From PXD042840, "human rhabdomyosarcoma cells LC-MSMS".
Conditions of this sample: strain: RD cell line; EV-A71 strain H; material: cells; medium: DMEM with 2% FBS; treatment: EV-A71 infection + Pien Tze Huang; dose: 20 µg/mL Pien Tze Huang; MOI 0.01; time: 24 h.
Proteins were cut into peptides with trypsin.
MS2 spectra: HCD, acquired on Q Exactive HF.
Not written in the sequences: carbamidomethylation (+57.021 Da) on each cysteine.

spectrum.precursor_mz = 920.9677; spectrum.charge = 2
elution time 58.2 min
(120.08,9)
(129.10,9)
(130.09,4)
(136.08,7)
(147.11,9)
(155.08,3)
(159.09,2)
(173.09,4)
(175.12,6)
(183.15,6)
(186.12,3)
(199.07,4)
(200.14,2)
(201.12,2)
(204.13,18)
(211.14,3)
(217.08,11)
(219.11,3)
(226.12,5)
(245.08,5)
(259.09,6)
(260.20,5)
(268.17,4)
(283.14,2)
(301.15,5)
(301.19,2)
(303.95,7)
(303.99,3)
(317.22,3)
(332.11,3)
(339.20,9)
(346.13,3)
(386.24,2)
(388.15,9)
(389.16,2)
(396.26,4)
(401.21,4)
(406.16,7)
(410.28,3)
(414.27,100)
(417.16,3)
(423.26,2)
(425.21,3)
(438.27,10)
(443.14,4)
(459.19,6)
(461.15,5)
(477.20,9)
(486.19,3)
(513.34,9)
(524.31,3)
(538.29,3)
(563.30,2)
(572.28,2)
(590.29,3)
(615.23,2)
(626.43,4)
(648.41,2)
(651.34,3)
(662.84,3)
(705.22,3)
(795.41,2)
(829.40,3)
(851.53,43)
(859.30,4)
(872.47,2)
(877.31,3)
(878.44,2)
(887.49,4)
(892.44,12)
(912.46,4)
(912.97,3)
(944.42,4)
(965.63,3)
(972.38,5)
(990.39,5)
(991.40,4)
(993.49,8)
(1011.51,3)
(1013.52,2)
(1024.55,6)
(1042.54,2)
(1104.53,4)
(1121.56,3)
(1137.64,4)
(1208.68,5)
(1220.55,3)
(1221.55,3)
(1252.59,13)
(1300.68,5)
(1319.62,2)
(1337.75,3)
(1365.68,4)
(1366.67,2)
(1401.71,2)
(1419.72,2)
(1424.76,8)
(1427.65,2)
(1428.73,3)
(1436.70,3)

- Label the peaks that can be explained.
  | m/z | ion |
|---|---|
| 147.11 | y1 +K |
| 204.13 | y2 +G |
| 317.22 | y3 +I |
| 414.27 | y4 +P |
| 513.34 | y5 +V |
| 626.43 | y6 +L |
| 851.53 | y8 +PQ |
| 1208.68 | y11 +DEI |
| 1337.75 | y12 +E |
| 1424.76 | y13 +S |
| 173.09 | b2 +AT |
| 417.16 | b4 +N[Deamidated]E |
| 877.31 | b8 |
| 990.39 | b9 +I |
| 1427.65 | b13 |
| 129.10 | y1-18 |
| 130.09 | y1-17 |
| 186.12 | y2-18 |
| 155.08 | b2-18 |
| 486.19 | b5-18 |
| 615.23 | b6-18 |
| 859.30 | b8-18 |
| 972.38 | b9-18 |
| 912.46 | prec-17(2+) |
| 183.15 | internal-IP-28 |
| 199.07 | internal-TN[Deamidated]-18 |
| 211.14 | internal-IP |
| 217.08 | internal-TN[Deamidated] |
| 226.12 | internal-PQ |
| 245.08 | internal-N[Deamidated]E |
| 268.17 | internal-PIG |
| 332.11 | internal-N[Deamidated]ES |
| 339.20 | internal-IPQ |
| 346.13 | internal-TN[Deamidated]E |
| 438.27 | internal-PQLV |
| 461.15 | internal-N[Deamidated]ESE |
| 648.41 | internal-PQLVPI |

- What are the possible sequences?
  ATN[Deamidated]ESEDEIPQLVPIGK (prob. 98%)